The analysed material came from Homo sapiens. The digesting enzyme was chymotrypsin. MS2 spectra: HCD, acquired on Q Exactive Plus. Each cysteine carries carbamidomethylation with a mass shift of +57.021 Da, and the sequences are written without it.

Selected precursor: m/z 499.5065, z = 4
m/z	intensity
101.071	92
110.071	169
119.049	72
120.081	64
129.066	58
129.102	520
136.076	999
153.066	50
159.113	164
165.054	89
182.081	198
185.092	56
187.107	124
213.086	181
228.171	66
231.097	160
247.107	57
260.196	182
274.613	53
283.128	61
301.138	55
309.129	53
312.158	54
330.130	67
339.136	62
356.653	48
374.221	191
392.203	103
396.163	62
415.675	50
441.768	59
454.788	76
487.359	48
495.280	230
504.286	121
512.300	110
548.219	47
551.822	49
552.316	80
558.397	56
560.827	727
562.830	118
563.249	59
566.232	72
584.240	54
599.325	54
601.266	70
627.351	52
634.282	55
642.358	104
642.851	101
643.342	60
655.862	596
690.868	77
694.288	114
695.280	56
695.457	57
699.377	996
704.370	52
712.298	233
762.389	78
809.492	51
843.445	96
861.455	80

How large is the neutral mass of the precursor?
A neutral mass of 1993.997 Da follows from (m/z − 1.00728) × 4.

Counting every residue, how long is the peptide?
Number of residues: 18.

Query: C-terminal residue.
Leucine or isoleucine, written L/I.

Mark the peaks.
260.196 = y2 | 487.359 = y4 | 558.397 = y5 | 695.457 = y6 | 809.492 = y7 | 454.788 = y8 2+ | 512.300 = y9 2+ | 560.827 = y10 2+ | 374.221 = y10 3+ | 642.358 = y11 2+ | 309.129 = b3 | 396.163 = b4 | 584.240 = b6 | 712.298 = b7 | 356.653 = b7 2+ | 551.822 = y10-H2O 2+ | 552.316 = y10-NH3 2+ | 566.232 = b6-H2O | 694.288 = b7-H2O | 695.280 = b7-NH3 | 312.158 = internal-PDV | 101.071 = imm. Q | 110.071 = imm. H | 136.076 = imm. Y

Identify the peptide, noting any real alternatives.
#1 GNHSSTQYPDVNHAKVKL (near certain, 99%)

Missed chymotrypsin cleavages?
No missed cleavages.

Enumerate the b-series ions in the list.
b3, b4, b6 and b7.

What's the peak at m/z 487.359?
Ion y4 is the peak at m/z 487.359: the last 4 residues (KVKL), charge 1+.

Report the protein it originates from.
Malate dehydrogenase, cytoplasmic (MDH1, P40925), residues 185 to 202.